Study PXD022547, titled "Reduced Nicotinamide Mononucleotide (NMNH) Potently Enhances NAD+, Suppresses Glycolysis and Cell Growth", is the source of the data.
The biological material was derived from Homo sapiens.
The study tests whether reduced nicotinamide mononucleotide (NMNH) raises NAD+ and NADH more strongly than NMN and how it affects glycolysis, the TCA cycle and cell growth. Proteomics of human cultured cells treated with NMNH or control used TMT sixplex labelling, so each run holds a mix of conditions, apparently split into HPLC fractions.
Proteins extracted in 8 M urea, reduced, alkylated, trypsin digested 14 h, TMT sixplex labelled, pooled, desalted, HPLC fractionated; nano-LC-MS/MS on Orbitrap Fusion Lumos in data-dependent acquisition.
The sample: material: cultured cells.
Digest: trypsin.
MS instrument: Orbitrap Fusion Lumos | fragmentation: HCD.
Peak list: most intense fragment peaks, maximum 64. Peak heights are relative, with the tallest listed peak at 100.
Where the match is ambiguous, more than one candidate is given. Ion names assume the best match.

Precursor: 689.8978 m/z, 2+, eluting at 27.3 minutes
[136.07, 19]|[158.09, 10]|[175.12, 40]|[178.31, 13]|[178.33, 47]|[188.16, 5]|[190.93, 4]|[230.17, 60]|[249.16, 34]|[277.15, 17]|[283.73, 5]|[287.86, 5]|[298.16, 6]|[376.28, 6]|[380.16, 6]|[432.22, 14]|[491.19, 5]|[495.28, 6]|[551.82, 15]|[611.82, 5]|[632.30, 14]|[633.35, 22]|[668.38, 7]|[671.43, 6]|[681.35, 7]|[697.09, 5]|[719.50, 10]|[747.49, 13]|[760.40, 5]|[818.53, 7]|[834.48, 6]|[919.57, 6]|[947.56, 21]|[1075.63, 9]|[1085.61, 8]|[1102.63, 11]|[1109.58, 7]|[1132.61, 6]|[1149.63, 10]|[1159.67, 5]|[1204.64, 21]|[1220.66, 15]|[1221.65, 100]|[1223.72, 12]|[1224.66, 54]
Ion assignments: y1 +R 175.12, y3 +QE 432.22, y5 +AE 632.30, y6++ +K[TMT6plex] 495.28, y7 +L 1102.63, y7++ 551.82, y8++ +Y 633.35, b2 +LY 277.15, b4 +LK[TMT6plex] 747.49, b5 +A 818.53, b6 +E 947.56, b7 +Q 1075.63, y1-NH3 158.09, y7-NH3 1085.61, a2 249.16, a6 919.57, immonium Y 136.07, tag ion 230.17
Proposed sequence: LYLK[TMT6plex]AEQER
Probability correct: 99%
Molecular formula: C59[13C]4H104N15[15N]O18; Calculated mass: 1377.7819 Da; Precursor mass error: -0.6 ppm; Intensity explained: 46%; Backbone bonds with an ion: 8 of 8; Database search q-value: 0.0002; Neutral mass: 1377.781 Da; Stretches of unproven order: none